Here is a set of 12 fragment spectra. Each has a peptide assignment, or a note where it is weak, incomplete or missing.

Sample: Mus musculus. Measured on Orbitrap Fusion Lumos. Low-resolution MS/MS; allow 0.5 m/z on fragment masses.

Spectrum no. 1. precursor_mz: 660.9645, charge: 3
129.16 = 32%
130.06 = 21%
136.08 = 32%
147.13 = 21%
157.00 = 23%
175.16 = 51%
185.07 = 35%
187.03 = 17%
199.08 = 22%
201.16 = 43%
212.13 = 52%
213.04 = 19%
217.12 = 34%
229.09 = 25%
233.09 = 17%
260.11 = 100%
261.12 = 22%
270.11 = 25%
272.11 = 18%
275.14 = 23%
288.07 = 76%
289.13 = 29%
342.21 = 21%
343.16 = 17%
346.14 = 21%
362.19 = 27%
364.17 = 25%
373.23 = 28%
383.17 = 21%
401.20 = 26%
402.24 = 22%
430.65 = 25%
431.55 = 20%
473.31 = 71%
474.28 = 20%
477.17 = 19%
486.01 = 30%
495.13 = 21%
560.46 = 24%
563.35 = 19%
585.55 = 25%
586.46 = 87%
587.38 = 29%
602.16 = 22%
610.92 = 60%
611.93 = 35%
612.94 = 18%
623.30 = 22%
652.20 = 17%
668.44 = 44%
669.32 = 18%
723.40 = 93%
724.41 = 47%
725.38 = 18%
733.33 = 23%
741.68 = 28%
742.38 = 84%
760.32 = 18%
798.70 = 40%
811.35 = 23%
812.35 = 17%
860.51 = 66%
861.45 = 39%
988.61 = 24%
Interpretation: SS[+79.9663]MLFDTMQHHLALNR, leaning; or S[+79.9663]SMLFDTMQHHLALNR, doubtful
Ions assigned, taking the likeliest candidate:
723.40  y6
586.46  y5
288.07  b3-H3PO4
473.31  y4
860.51  y7
610.92  y10++
175.16  y1
724.41  y6 M+1
668.44  y11++
798.70  y13++
861.45  y7 M+1
587.38  y5 M+1
362.19  y6++
401.20  b4-H3PO4
988.61  y8
560.46  y9++
402.24  y3
495.13  y8++ or y12+++
474.28  y4 M+1

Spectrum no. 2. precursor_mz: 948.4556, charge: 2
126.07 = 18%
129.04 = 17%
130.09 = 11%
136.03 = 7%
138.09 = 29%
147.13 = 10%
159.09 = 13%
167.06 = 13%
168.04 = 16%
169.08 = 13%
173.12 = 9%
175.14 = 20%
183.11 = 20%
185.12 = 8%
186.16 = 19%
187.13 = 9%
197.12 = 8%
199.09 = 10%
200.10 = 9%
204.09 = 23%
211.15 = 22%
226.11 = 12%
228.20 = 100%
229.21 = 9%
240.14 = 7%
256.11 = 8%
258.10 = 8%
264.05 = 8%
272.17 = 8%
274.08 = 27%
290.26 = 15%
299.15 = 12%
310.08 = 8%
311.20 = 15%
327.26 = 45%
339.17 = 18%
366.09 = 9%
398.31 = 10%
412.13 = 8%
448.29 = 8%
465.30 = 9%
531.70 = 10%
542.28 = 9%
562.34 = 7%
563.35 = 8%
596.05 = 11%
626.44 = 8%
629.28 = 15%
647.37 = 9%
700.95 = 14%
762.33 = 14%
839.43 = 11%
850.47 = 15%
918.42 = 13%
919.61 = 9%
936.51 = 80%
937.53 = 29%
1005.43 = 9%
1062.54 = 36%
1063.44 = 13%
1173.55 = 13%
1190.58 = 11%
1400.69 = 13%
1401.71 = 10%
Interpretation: VQVAPLQGS[+79.9663]PPLSHDDR, confident
PTMs: phosphorylation on S9; Formula: C78H127N24O29P; Error: +1.5 ppm; Matched intensity: 47%; Bond coverage: 10 of 16
Ions assigned:
228.20  b2
936.51  y8
327.26  b3
1062.54  y10-H3PO4
937.53  y8 M+1
211.15  b2-NH3
175.14  y1
290.26  y2
629.28  y5
700.95  y13-H3PO4++
1400.69  y13-H3PO4
1063.44  y10-H3PO4 M+1
596.05  y11-H3PO4++
1190.58  y11-H3PO4
839.43  y7
1401.71  y12
398.31  b4
1005.43  y9-H3PO4
542.28  y4
272.17  y2-H2O

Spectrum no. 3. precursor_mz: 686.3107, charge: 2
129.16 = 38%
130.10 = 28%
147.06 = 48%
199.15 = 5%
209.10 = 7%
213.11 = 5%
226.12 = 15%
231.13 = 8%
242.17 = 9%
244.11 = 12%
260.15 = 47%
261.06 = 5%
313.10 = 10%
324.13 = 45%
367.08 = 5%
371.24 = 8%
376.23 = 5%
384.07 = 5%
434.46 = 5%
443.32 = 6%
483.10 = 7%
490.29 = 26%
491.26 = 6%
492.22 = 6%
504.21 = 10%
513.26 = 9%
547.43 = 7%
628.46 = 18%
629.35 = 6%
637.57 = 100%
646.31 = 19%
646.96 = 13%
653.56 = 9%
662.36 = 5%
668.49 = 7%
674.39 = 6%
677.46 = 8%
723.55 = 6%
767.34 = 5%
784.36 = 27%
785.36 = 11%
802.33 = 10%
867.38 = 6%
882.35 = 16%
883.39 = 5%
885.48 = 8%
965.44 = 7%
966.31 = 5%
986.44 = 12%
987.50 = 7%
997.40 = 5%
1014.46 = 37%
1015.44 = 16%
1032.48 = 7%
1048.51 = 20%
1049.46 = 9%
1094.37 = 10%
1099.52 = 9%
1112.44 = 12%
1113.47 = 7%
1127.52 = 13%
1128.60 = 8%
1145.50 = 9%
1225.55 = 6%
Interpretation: RS[+79.9663]PTSTGDTELK, confident
PTMs: phosphorylation on S2; Formula: C52H91N16O25P; Error: -0.8 ppm; Matched intensity: 68%; Bond coverage: 7 of 11
Ions assigned:
637.57  precursor-H3PO4++
147.06  y1
260.15  y2
324.13  b2
129.16  a1
1014.46  b10-H3PO4
784.36  b8-H3PO4
490.29  y4
1048.51  y10
1015.44  b10-H3PO4 M+1
882.35  b8
226.12  b2-H3PO4
1127.52  b11-H3PO4
1112.44  b10
785.36  b8-H3PO4 M+1
1094.37  b10-H2O
504.21  b4-H2O
242.17  y2-H2O
1049.46  y10 M+1
1128.60  b11-H3PO4 M+1
677.46  precursor-H2O++
371.24  y3-H2O
885.48  b9-H3PO4
965.44  b9-H2O
1113.47  b10 M+1
492.22  b9++
491.26  y4 M+1
443.32  b9-H3PO4++
1225.55  b11
767.34  b7
662.36  y6
883.39  b8 M+1

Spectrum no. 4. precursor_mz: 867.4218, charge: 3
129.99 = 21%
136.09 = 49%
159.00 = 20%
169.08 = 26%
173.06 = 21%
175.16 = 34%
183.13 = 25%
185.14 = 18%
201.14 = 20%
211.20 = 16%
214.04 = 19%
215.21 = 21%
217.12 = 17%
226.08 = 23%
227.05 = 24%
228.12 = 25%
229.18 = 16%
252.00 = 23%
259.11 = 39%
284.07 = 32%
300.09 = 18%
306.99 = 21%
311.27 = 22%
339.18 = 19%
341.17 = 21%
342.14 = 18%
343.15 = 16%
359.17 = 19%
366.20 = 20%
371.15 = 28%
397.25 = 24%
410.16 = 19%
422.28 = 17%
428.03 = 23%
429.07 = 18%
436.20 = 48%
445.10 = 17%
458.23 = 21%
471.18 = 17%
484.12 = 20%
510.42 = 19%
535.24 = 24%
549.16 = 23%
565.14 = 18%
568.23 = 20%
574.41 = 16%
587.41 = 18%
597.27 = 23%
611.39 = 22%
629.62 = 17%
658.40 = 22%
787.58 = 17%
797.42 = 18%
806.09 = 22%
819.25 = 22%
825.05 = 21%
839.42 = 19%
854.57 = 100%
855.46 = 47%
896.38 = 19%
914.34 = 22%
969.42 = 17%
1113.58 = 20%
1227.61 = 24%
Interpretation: none found

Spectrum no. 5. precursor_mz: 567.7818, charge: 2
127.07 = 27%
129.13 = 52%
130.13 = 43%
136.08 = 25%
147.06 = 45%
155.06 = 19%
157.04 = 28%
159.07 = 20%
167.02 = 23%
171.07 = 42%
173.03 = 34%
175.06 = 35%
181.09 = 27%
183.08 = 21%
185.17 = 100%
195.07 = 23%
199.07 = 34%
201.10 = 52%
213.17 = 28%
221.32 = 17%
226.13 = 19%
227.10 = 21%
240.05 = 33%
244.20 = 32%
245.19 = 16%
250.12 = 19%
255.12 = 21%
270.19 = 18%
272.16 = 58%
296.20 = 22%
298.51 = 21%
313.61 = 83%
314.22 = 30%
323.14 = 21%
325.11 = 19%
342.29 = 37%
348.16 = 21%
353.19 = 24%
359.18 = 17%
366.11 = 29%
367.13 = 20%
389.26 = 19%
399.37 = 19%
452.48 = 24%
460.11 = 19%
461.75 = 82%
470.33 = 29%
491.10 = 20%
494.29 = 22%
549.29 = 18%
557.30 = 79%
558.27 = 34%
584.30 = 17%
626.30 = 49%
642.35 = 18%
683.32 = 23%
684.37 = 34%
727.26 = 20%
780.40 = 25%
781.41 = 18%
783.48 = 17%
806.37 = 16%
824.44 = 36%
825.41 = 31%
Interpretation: VLPTS[+79.9663]PTSPR, fairly confident
PTMs: phosphorylation on S5; Formula: C46H80N13O18P; Error: +0.8 ppm; Matched intensity: 30%; Bond coverage: 6 of 9
Ions assigned:
185.17  a2
461.75  y8++
557.30  y5
272.16  y2
626.30  y6-H3PO4
824.44  y8-H3PO4
175.06  y1
558.27  y5 M+1
213.17  b2
195.07  b2-H2O
255.12  y2-NH3
460.11  y4
359.18  y3

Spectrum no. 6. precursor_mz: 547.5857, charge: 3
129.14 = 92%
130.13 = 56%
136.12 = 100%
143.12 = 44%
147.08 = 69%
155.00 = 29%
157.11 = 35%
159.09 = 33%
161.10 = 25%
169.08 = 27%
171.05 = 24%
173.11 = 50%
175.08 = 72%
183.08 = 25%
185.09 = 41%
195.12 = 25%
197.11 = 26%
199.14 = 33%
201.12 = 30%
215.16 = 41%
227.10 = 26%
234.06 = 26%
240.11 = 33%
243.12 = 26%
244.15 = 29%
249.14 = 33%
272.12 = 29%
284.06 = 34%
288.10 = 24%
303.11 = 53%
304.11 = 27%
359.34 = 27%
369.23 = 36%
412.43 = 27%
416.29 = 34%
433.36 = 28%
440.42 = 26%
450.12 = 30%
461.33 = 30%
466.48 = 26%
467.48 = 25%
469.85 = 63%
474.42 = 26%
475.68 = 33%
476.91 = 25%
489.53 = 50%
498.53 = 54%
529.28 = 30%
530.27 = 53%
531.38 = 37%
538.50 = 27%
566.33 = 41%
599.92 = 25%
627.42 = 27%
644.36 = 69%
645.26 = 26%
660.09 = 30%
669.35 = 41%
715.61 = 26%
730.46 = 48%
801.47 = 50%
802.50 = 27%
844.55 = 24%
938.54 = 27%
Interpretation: STSS[+79.9663]PYHASNLLQR, tentative; or ST[+79.9663]SSPYHASNLLQR, doubtful; or S[+79.9663]TSSPYHASNLLQR, doubtful; or STS[+79.9663]SPYHASNLLQR, doubtful
Ions assigned, taking the likeliest candidate:
136.12  imm Y
175.08  y1
469.85  y8++
303.11  y2
801.47  y7
730.46  y6
157.11  y1-H2O
416.29  y3
529.28  y4
938.54  y8
802.50  y7 M+1
599.92  y10++
161.10  a2
171.05  b2-H2O

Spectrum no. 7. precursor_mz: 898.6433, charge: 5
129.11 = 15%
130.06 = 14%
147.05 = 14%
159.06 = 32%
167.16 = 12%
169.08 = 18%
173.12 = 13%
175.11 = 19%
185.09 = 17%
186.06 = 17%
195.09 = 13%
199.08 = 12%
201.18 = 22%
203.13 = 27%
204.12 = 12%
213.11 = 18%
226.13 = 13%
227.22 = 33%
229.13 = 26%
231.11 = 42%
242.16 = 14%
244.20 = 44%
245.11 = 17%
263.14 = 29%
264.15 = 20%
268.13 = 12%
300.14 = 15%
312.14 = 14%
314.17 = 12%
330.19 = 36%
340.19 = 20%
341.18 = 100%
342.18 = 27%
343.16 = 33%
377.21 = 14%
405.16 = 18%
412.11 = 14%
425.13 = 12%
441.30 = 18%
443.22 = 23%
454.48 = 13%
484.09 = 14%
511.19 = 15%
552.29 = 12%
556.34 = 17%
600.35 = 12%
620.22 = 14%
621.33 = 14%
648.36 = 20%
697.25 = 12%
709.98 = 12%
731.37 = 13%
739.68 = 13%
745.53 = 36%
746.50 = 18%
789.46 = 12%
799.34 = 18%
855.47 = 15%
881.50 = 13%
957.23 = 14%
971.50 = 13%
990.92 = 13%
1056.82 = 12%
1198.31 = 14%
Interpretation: no peptide assigned

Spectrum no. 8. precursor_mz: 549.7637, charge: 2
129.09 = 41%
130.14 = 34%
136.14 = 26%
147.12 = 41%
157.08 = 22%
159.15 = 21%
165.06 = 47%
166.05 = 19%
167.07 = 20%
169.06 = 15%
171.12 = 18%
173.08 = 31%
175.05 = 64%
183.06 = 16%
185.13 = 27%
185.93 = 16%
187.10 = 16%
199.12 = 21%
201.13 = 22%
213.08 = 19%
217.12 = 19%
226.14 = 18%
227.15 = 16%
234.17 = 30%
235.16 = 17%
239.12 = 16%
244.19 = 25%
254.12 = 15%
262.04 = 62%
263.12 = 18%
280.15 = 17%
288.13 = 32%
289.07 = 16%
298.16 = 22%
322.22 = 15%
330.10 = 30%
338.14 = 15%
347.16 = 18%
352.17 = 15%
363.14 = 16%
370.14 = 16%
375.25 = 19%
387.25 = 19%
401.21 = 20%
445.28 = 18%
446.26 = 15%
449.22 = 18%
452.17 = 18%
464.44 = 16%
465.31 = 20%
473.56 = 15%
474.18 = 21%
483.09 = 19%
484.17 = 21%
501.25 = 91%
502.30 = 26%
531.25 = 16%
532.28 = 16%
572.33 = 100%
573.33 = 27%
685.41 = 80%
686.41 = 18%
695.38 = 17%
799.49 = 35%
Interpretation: unknown

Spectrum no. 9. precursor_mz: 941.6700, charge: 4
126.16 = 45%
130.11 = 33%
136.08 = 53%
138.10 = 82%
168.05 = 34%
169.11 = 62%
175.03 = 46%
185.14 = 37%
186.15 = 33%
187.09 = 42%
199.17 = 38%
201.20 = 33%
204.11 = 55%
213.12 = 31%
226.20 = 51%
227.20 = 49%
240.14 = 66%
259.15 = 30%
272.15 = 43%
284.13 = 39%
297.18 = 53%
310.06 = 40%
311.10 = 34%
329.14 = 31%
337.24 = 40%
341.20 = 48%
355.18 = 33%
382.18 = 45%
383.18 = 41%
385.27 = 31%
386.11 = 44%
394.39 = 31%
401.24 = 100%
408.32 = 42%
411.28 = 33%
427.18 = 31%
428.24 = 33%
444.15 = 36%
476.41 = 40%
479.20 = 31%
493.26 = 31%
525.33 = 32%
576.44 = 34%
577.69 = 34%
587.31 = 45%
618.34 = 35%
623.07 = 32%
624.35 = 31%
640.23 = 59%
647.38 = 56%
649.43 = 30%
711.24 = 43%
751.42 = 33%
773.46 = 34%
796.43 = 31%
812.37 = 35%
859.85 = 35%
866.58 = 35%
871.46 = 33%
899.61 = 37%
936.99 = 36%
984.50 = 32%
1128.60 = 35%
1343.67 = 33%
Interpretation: no confident match

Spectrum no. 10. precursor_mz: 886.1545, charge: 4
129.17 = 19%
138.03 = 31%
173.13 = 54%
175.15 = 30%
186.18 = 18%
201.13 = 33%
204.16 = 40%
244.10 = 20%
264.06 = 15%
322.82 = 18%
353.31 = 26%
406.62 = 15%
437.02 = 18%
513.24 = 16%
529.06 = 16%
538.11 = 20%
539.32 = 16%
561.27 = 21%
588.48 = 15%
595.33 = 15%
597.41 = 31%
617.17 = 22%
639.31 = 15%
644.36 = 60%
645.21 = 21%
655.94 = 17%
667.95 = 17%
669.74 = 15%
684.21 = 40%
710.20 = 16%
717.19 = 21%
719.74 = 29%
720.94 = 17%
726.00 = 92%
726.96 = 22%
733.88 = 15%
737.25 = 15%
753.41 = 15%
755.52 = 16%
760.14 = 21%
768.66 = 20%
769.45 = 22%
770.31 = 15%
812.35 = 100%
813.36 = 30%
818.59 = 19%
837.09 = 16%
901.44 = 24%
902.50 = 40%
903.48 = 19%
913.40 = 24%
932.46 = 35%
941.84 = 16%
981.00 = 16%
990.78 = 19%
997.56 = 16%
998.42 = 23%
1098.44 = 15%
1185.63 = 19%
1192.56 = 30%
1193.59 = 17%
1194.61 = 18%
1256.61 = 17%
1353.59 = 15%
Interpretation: no reliable match

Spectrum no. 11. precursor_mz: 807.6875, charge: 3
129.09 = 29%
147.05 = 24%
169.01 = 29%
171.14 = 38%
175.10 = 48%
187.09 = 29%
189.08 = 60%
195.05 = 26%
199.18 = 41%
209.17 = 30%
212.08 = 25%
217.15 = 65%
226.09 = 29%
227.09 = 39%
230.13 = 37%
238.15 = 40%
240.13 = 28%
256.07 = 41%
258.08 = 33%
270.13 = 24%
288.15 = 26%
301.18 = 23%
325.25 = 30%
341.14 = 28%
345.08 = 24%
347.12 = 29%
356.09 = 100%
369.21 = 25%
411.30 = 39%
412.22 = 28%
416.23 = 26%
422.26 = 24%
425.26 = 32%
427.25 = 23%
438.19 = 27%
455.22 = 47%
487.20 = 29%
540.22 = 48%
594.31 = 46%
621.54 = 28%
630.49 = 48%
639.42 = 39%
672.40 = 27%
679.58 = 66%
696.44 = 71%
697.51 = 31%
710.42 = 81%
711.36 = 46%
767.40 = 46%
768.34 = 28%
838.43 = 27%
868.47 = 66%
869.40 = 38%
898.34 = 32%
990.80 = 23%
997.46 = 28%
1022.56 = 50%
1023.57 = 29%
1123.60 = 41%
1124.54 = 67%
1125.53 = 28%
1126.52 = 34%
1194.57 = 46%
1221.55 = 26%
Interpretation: SEQPEEVLSS[+79.9663]EEETAGVEHVR, tentative; or SEQPEEVLS[+79.9663]SEEETAGVEHVR, tentative
Ions assigned, taking the likeliest candidate:
696.44  y6
868.47  y8
217.15  b2
189.08  a2
540.22  y4
175.10  y1
767.40  y7
639.42  y5
411.30  y3
869.40  y8 M+1
1126.52  y10
697.51  y6 M+1
997.46  y9
768.34  y7 M+1
345.08  b3
990.80  y17++

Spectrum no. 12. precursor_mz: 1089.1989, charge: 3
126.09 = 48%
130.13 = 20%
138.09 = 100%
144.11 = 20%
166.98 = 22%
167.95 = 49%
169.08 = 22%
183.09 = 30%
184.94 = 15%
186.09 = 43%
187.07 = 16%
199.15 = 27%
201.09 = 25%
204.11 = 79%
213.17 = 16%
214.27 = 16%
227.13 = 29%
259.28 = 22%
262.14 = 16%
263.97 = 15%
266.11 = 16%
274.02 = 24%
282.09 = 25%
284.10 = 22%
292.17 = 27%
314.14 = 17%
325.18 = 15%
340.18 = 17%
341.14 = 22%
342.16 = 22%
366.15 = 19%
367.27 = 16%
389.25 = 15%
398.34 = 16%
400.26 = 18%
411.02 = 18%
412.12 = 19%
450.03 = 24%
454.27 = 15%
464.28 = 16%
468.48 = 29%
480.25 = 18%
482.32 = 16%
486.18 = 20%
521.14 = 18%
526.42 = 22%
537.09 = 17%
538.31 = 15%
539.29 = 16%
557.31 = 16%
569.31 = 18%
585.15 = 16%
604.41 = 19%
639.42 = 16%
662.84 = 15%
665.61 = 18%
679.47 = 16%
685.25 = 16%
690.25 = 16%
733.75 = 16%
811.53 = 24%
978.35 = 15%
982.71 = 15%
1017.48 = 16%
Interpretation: no reliable match